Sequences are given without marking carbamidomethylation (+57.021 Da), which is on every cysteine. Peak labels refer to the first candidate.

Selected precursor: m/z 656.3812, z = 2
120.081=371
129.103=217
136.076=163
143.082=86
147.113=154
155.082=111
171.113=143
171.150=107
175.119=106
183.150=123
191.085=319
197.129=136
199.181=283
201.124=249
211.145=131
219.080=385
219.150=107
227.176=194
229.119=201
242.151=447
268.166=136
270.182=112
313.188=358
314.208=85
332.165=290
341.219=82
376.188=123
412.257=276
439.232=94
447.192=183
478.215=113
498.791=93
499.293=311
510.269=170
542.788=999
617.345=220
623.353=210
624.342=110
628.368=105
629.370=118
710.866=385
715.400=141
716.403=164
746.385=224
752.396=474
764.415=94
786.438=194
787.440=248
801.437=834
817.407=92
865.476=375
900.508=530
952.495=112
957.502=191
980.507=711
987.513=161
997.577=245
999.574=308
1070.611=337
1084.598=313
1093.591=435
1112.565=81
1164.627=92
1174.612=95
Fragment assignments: 129.103: y(1)-H2O+ | 143.082: b(2)+ | 147.113: y(1)+ | 242.151: b(3)+ | 270.182: VAV internal | 313.188: b(4)+ | 314.208: LIS internal | 341.219: AVAV internal | 412.257: b(5)+ | 478.215: y(4)+ | 801.437: y(7)+ | 900.508: y(8)+ | 999.574: y(9)+ | 1070.611: y(10)+
Sequence: AAVAVVPLISEDK
Posterior probability: 99%
PTMs: none | Formula: C59H102N14O19 | Theoretical neutral mass: 1310.7446 Da | Matched intensity: 26% | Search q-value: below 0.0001 | Order taken from the database: P7-I9, S10-D12
Likely co-fragmented peptide: M[Oxidation]ALDIEIATYR (2+), giving 175.119: y(1)+ | 219.080: b(2)+ | 332.165: b(3)+ | 439.232: y(3)+ | 447.192: b(4)+ | 510.269: y(4)+ | 623.353: y(5)+ | 752.396: y(6)+ | 865.476: y(7)+ | 980.507: y(8)+ | 1093.591: y(9)+ | 1164.627: y(10)+

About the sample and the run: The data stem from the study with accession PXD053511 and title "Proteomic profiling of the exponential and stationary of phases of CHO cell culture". The sample analysed here came from Cricetulus griseus. The sample: strain: CHO-K1GS (non-antibody producing); material: cell pellet; medium: CD FortiCHO with 4 mM L-glutamine; treatment: cycloheximide before harvest; dose: 100 µg/ml for 5 min; time: 96 h (exponential phase). Protein digestion was performed with trypsin. MS/MS on Orbitrap Eclipse, fragmentation by HCD.